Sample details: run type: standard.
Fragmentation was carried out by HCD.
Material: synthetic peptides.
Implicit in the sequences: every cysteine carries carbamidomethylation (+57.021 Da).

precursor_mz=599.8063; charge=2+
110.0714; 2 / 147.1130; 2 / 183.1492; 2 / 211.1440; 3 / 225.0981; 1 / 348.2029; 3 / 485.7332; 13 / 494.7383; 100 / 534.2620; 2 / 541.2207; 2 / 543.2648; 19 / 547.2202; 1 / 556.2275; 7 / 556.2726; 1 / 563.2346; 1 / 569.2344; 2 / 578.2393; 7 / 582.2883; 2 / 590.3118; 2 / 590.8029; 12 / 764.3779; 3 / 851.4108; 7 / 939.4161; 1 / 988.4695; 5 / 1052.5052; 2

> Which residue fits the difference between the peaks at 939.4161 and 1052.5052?
Here the gap is 113.0891, a match for leucine or isoleucine (L/I) with its residue mass of 113.0841.

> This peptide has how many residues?
The peptide is 11 residues long.

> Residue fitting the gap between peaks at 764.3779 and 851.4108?
Peak-to-peak difference 87.0329; matches serine (S), residue mass 87.0320.

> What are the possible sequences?
LPHSSSSENIK 0.99

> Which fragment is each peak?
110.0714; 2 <imm H> / 147.1130; 2 <y1> / 183.1492; 2 <a2> / 211.1440; 3 <b2> / 225.0981; 1 <internal HS> / 348.2029; 3 <b3> / 485.7332; 13 <y9-H2O²⁺> / 494.7383; 100 <y9²⁺> / 534.2620; 2 <y10-H2O²⁺> / 541.2207; 2 <n/a> / 543.2648; 19 <y10²⁺> / 547.2202; 1 <n/a> / 556.2275; 7 <n/a> / 556.2726; 1 <n/a> / 563.2346; 1 <n/a> / 569.2344; 2 <n/a> / 578.2393; 7 <n/a> / 582.2883; 2 <n/a> / 590.3118; 2 <y5> / 590.8029; 12 <precursor-H2O²⁺> / 764.3779; 3 <y7> / 851.4108; 7 <y8> / 939.4161; 1 <b9> / 988.4695; 5 <y9> / 1052.5052; 2 <b10>